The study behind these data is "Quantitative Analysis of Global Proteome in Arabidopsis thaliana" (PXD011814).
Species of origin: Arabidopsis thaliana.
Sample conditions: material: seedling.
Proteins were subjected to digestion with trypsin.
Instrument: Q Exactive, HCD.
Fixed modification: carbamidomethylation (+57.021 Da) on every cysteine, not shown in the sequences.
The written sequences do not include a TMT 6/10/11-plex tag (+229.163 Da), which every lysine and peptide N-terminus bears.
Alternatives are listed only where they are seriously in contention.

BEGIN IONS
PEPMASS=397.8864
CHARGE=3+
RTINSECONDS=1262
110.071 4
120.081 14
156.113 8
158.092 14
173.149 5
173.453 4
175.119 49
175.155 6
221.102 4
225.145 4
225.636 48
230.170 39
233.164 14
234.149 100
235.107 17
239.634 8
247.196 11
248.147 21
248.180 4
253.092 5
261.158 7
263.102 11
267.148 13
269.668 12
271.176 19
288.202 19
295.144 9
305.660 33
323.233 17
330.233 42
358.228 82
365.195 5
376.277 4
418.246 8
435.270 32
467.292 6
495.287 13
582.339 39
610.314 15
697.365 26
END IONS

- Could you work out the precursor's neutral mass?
  From (m/z − 1.00728) × 3 we get 1190.637 Da.

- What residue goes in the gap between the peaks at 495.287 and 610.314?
  The gap is 115.027, which matches aspartate (D), residue mass 115.027.

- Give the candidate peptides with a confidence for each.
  {"QHDFFLR": "99%"}

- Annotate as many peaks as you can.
  175.119 is y(1) +R, 288.202 is y(2) +L, 435.270 is y(3) +F, 582.339 is y(4) +F, 697.365 is y(5) +D, 358.228 is b(1) +Q, 495.287 is b(2) +H, 248.147 is b(2)++, 610.314 is b(3) +D, 305.660 is b(3)++, 158.092 is y(1)-NH3, 271.176 is y(2)-NH3, 418.246 is y(3)-NH3, 239.634 is b(2)-NH3++, 330.233 is a(1), 467.292 is a(2), 233.164 is int(FL-CO), 235.107 is int(DF-CO), 253.092 is int(HD), 261.158 is int(FL), 263.102 is int(DF), 267.148 is int(FF-CO), 295.144 is int(FF), 110.071 is imm H, 120.081 is imm F, 230.170 is cleaved tag

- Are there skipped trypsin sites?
  No site was missed.

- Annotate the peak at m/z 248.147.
  Peak m/z 248.147 -> b(2)++: the first 2 residues (QH), charge 2+.